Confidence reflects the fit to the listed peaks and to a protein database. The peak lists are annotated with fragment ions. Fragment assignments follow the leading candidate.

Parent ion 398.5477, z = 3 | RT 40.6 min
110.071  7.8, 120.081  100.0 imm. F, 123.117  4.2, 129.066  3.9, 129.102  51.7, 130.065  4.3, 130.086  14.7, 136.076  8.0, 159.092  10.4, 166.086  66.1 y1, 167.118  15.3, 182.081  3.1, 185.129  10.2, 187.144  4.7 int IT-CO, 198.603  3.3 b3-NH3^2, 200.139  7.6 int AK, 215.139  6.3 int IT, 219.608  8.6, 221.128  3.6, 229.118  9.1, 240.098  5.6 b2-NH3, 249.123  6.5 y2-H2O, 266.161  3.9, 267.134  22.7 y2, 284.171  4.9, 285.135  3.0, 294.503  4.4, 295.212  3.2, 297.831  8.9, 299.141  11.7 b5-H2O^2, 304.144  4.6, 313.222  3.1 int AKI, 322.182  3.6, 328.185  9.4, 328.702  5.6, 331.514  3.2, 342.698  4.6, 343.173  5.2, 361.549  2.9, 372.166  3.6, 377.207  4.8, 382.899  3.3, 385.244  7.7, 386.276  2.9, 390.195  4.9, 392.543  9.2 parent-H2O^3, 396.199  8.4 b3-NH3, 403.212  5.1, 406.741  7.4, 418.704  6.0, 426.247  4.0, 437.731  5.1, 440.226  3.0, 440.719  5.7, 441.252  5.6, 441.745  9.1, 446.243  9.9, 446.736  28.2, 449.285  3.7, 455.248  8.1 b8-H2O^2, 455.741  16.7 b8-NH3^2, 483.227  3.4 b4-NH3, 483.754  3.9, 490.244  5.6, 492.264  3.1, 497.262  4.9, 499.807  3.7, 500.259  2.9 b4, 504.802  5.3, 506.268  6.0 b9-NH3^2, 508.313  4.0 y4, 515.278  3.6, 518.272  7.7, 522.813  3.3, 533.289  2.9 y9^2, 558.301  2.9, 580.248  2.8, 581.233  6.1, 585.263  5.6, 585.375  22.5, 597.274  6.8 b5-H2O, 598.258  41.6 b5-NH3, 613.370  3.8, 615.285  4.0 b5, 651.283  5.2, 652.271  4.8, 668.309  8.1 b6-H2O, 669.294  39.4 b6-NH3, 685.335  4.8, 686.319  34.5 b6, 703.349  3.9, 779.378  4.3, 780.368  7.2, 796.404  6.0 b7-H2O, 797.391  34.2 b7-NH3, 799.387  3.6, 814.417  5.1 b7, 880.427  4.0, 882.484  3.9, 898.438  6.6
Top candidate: QQRSDAKITF
Certainty: 99%
Formula: C51H84N16O17; Calculated monoisotopic mass: 1192.6200 Da; Error: +1.0 ppm; Bonds covered: 7 of 9; Protein match: Isopentenyl-diphosphate Delta-isomerase 1 (IDI1, Q13907); Residues: 68-77; Measured neutral mass: 1192.621 Da; Order taken from the database: Q2-S4

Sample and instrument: Species: Homo sapiens. Experimental condition: extract: HLA-I bound peptides (immunoprecipitation). Enzyme field: none; sample not digested. Fragmentation was carried out by HCD, with Orbitrap Fusion Lumos as the instrument.